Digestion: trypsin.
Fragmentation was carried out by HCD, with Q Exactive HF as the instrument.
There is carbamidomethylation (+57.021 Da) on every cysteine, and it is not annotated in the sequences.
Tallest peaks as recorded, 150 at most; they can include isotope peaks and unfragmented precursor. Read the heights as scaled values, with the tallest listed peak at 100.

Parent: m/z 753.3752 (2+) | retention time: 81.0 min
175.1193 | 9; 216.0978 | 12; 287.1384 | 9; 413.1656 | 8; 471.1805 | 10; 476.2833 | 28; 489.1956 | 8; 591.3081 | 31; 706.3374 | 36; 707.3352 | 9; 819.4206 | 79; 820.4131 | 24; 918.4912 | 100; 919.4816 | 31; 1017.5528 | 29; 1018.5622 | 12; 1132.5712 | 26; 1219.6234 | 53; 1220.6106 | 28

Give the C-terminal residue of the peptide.
R = arginine.

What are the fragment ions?
918.4912 -> y8, 819.4206 -> y7, 1219.6234 -> y11, 706.3374 -> y6, 591.3081 -> y5, 1017.5528 -> y9, 476.2833 -> y4, 1132.5712 -> y10, 1018.5622 -> y9 iso1, 216.0978 -> int. SQ, 471.1805 -> b5-H2O, 707.3352 -> y6 iso1, 175.1193 -> y1, 287.1384 -> b3, 489.1956 -> b5

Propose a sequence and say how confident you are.
ASQSDVVLDDTVTR
Assignment confidence: almost certain, 99%
Competing matches: -

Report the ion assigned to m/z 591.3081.
Ion: y5. m/z: 591.3081. Corresponds to the last 5 residues (DTVTR), charge 1+.